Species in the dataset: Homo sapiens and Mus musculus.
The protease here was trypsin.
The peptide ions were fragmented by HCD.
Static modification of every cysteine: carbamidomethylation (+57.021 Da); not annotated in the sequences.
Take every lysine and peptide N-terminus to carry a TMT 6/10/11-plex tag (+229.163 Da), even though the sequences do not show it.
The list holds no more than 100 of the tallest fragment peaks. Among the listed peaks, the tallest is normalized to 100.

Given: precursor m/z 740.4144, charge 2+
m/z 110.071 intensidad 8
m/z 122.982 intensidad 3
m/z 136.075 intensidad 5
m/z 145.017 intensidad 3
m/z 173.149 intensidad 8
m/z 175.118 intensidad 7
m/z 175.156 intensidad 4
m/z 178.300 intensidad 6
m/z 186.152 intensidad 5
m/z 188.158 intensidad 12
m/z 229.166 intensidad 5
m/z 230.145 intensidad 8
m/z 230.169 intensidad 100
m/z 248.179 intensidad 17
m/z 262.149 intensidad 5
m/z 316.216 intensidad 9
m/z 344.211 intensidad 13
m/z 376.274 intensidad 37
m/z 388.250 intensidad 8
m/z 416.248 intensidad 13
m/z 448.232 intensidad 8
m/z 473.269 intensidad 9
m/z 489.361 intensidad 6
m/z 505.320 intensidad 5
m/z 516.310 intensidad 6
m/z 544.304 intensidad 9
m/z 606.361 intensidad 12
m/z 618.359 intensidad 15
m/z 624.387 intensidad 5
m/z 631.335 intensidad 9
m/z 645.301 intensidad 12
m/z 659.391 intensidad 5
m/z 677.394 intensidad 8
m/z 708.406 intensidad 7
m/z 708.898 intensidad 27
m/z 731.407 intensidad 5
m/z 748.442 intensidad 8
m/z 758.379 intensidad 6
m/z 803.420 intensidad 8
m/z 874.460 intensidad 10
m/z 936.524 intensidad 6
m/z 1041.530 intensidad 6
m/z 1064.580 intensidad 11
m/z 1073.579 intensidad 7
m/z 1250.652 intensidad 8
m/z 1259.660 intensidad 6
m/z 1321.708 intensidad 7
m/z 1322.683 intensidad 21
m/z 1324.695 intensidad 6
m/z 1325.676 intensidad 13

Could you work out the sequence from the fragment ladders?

Precursor m/z = 740.4144, charge = 2+, neutral mass = 1478.814 Da.

y ladder from the C-terminus, baseline water + proton = 19.018:
y1 376.274: +357.256 = K(+229.16)
y2 505.320: +129.046 = a gap consistent with E
y3 606.361: +101.041 = T
y4 677.394: +71.033 = A
y5 748.442: +71.048 = A
y7 936.524: +188.082 = maybe S + T; order not shown
y? 1064.580: +128.056 = maybe Q, or A + G; order not shown
Mass difference, last y ion to MH+: 415.24 = W with the terminal +229.16

Start at 1.007 (a proton) and follow the b series from the N-terminus:
b1 416.248: +415.241 = W with the terminal +229.16
b2 473.269: +57.021 = G
b3 544.304: +71.035 = A
b4 631.335: +87.031 = S
b6 803.420: +172.085 = maybe A + T; order not shown
b7 874.460: +71.040 = A
How far from the last b ion to MH+ minus water? 587.35 = an unresolved gap

Joining the ladders at b 631.335 and y 748.442: 101.05 = T

Result: WGASTAAT[129.046]K, incomplete where a mass is shown.

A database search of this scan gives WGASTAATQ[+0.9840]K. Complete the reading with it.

Gap 129.046 -> Q[+0.9840] (129.043)
Its calculated mass is 1478.813 Da, and the precursor gives 1478.814.

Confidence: very high, 99%
Annotation: 230.169 whole tag, 376.274 y1, 416.248 b1, 606.361 y3, 1064.580 y9, 874.460 b7, 631.335 b4, 544.304 b3, 473.269 b2, 388.250 a1, 803.420 b6, 748.442 y5, 677.394 y4, 516.310 a3, 936.524 y7, 505.320 y2, 731.407 p-H2O++, 659.391 y4-H2O